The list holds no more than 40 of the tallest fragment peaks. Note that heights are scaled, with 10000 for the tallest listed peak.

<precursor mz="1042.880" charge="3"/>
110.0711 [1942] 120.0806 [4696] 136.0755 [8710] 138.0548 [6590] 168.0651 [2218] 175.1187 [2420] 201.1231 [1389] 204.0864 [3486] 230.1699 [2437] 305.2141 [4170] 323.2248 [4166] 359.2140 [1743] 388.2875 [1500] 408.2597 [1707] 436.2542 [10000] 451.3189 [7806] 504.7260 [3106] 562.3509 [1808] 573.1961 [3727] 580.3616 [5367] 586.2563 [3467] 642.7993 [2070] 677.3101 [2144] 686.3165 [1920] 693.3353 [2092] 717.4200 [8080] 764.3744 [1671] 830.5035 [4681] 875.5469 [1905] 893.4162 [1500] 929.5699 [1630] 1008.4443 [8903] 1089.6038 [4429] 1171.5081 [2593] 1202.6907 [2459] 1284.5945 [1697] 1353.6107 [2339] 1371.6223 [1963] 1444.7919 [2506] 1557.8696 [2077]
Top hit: (tmtpro)-MPC(cam)AEDYLSVVLNQLC(cam)VLHEK(tmtpro) (firm, 99%)
PTMs: a TMTpro tag on the N-terminus, carbamidomethylation on C3, carbamidomethylation on C16 and a TMTpro tag on K21 | Chemical formula: C125[13C]14H226N30[15N]4O40S3 | Backbone bonds with an ion: 17 of 20 | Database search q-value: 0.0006 | Species: Homo sapiens | Measured neutral mass: 3125.618 Da | Residues whose order the peaks leave open: P2-C3, N13-Q14
Assignments: immonium H 110.07 | immonium Y 136.08 | internal LS 201.12 | whole tag 305.21 | y3++ 359.21 | a1 408.26 | b1 436.25 | y1 451.32 | y2-H2O 562.35 | internal PC(cam)AED 573.20 | y2 580.36 | b3 693.34 | y3 717.42 | b4 764.37 | y4 830.50 | b5 893.42 | y5 929.57 | b6 1008.44 | y6 1089.60 | b7 1171.51 | y7 1202.69 | b8 1284.59 | b9-H2O 1353.61 | b9 1371.62 | y9 1444.79 | y10 1557.87

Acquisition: The sample comes from Homo sapiens. The protease here was trypsin. Fragment spectra were generated by HCD and measured on Orbitrap Exploris 480.